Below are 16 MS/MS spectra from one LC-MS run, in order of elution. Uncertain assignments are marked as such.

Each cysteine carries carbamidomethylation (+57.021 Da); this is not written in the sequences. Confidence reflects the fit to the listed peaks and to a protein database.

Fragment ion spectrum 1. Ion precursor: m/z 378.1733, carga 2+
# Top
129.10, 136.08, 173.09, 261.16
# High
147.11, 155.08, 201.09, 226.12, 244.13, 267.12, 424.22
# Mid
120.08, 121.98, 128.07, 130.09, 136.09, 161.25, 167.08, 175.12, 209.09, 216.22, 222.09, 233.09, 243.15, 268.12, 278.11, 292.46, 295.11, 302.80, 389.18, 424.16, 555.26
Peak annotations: -
Proposed peptide: no peptide assigned

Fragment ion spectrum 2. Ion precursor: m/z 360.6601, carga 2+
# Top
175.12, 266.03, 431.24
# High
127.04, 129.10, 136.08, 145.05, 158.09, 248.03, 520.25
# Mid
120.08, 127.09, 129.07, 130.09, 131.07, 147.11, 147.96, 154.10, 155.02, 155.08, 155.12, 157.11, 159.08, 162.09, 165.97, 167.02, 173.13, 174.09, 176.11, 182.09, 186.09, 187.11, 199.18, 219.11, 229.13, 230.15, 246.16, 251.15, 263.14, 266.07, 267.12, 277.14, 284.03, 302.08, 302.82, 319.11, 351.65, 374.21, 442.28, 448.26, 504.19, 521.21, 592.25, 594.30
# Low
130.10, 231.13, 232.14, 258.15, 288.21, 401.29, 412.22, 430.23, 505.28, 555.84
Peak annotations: -
Proposed peptide: not identified

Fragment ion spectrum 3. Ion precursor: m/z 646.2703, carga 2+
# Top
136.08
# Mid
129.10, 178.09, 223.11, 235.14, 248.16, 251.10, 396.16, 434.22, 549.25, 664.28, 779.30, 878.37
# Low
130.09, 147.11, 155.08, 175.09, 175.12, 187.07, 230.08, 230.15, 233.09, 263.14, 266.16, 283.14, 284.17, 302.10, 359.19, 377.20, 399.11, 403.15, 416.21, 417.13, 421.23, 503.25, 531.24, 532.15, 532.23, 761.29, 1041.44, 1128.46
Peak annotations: -
Proposed peptide: not identified

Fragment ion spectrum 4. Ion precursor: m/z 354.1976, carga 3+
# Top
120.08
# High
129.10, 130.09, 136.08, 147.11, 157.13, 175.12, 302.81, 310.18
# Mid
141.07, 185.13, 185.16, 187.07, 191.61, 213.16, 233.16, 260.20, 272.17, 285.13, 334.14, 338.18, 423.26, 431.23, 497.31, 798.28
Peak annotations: 175.12 y1 +R; 338.18 y2 +Y; 129.10 b2^2+ +KK; 136.08 immonium Y
Proposed peptide: KKYTTTYR - 0.50

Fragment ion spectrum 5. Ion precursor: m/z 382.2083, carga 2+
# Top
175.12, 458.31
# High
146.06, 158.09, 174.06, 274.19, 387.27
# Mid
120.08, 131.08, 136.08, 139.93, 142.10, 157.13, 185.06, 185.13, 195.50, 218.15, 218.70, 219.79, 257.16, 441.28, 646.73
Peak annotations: -
Proposed peptide: no confident match

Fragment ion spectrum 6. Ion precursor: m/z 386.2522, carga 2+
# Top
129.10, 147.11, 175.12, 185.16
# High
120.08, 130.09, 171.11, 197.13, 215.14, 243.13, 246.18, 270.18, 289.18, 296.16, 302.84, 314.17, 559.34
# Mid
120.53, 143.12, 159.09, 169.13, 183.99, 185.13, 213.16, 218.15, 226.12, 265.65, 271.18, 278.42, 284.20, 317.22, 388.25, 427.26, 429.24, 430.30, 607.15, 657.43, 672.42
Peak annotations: 147.11 y1 +K; 246.18 y2 +V; 317.22 y3 +A; 430.30 y4 +I; 559.34 y5 +E; 672.42 y6 +I; 213.16 b2 +VI; 129.10 y1-H2O; 130.09 y1-NH3; 185.16 a2; 284.20 internal-IAV; 296.16 internal-EIA-H2O; 314.17 internal-EIA; 427.26 internal-IEIA
Proposed peptide: VIEIAVK - 0.95

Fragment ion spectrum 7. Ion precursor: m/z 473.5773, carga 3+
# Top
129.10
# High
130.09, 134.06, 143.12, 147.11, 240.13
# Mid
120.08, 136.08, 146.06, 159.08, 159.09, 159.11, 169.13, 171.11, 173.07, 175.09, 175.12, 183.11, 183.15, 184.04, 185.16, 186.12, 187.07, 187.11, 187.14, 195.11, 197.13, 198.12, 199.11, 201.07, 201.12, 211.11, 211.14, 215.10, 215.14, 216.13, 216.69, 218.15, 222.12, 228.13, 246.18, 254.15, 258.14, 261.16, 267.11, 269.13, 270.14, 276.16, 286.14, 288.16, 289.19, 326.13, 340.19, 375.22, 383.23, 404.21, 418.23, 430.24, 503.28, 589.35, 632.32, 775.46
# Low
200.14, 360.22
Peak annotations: -
Proposed peptide: unknown

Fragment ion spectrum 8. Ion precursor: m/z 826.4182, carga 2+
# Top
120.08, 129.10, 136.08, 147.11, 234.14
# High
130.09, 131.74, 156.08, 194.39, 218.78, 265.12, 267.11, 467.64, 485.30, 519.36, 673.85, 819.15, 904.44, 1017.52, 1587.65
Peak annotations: -
Proposed peptide: no reliable match

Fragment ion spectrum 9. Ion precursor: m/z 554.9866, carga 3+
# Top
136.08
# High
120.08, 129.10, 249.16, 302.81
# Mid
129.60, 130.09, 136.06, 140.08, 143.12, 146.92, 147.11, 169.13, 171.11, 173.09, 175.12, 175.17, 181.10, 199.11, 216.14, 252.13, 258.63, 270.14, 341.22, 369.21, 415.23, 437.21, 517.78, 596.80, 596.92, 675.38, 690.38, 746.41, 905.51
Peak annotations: -
Proposed peptide: no peptide assigned

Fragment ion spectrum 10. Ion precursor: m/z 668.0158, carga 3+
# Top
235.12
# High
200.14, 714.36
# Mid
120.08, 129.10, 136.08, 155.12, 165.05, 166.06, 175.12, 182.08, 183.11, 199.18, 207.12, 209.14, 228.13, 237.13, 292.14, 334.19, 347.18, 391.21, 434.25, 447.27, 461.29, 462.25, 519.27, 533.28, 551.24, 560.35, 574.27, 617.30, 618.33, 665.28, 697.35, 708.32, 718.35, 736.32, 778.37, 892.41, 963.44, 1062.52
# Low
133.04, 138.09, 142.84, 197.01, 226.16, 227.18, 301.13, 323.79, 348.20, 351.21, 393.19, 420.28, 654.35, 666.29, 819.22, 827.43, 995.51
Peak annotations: -
Proposed peptide: unassigned

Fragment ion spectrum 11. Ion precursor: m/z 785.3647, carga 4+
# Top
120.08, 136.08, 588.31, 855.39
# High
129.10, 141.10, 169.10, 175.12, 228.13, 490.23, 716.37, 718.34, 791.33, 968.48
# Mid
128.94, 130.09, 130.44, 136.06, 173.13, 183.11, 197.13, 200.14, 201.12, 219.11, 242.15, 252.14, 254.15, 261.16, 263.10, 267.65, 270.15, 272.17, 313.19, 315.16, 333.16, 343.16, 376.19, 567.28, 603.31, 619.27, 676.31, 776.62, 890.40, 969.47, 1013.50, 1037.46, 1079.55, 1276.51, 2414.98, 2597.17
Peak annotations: -
Proposed peptide: none found
Seems to contain ions of: FDLNIIHVEAEDR (2+), giving 175.12 y1; 263.10 b2; 376.19 b3; 490.23 b4; 603.31 b5; 718.34 y6; 855.39 y7; 968.48 y8

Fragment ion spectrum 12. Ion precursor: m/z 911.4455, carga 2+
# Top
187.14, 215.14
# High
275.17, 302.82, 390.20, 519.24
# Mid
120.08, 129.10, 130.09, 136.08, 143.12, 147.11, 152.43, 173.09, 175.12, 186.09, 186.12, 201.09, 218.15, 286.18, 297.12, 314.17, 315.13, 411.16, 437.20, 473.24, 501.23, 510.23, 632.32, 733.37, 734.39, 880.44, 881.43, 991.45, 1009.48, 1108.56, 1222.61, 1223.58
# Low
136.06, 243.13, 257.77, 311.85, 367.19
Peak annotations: -
Proposed peptide: unknown

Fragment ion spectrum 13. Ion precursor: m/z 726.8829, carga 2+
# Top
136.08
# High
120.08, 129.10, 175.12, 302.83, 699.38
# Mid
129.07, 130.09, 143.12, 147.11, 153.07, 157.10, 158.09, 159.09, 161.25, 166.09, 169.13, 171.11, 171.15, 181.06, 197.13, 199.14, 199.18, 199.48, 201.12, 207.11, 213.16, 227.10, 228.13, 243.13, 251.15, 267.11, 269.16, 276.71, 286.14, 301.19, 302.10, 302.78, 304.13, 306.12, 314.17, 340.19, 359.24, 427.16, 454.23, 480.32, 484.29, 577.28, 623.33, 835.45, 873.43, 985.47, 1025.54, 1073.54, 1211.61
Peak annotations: -
Proposed peptide: unidentified

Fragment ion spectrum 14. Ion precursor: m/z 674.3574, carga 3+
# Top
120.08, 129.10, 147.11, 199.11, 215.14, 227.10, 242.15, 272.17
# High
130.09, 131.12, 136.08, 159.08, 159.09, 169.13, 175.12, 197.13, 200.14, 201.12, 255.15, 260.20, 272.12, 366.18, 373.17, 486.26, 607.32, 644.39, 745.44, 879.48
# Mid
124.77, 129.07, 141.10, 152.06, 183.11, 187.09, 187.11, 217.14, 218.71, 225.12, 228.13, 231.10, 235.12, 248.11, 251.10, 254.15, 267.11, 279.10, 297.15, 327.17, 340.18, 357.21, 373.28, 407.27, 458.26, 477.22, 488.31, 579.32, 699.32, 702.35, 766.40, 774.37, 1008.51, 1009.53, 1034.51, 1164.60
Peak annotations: -
Proposed peptide: unassigned
Seems to contain ions of: IQVEHPVTEMITGVDLIK (3+), giving 147.11 y1; 242.15 b2; 260.20 y2; 373.28 y3; 488.31 y4; 607.32 b5; 644.39 y6; 745.44 y7

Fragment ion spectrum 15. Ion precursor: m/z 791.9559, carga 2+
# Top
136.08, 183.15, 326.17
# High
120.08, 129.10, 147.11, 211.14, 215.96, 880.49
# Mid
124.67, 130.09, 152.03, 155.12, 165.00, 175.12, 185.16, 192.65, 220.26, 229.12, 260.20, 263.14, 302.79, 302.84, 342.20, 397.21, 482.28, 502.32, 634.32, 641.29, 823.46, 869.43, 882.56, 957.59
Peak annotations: -
Proposed peptide: unassigned

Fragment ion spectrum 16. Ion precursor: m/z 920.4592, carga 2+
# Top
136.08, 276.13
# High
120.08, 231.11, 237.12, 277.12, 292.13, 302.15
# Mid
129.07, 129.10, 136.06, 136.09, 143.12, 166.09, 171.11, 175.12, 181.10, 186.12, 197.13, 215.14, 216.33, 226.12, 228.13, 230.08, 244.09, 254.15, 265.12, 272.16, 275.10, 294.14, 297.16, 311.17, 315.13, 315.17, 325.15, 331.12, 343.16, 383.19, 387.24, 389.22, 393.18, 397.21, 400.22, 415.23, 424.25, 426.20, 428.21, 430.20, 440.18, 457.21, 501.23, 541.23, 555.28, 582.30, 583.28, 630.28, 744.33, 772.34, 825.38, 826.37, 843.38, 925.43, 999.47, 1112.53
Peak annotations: -
Proposed peptide: not identified

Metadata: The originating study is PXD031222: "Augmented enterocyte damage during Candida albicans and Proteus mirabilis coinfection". The study covers Candida albicans and Proteus mirabilis HI4320. The study asks why coinfection of enterocytes with Candida albicans and Proteus mirabilis causes more host cell damage than either microbe alone. For proteomics, P. mirabilis was grown in plain cell culture medium (KBM) or in Candida-conditioned KBM (CCM) for 5 h. Bacterial pellets (proteome) and supernatants (secretome) were analysed to compare hemolysin HpmA abundance. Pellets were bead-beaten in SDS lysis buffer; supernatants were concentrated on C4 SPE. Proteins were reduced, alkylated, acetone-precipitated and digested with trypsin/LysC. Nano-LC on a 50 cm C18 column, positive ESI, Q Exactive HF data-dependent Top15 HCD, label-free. Conditions of this sample: strain: HI4320; medium: KBM cell culture medium; treatment: none (unconditioned medium); time: 5 h. Digestion: trypsin. The measurements were made on Q Exactive HF.